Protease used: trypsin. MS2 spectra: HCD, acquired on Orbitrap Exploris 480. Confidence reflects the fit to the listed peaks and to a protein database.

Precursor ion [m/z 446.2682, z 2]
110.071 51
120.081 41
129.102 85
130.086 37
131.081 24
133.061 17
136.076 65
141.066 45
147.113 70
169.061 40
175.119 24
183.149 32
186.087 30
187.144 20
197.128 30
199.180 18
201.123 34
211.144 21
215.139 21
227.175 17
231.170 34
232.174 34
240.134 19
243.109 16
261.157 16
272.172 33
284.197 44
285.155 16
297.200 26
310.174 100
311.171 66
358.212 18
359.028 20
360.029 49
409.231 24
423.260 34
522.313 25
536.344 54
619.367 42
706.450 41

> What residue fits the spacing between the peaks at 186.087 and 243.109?
Taking the difference yields 57.022, in agreement with glycine (G), residue mass 57.021.

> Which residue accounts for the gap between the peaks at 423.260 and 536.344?
With a residue mass of 113.084, leucine or isoleucine (L/I) matches the gap of 113.084.

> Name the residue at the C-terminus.
Lysine (K).

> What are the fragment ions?
y2 (310.174), y1-18 (129.102), y1 (147.113), Imm-Y (136.076), y4 (536.344), int. GLL (284.197), y6 (706.450), b2-17 (169.061), y1-17 (130.086), y3 (423.260), b2 (186.087), int. NGL (285.155), b3 (243.109)

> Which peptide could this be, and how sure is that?
ANGLLIYK 0.99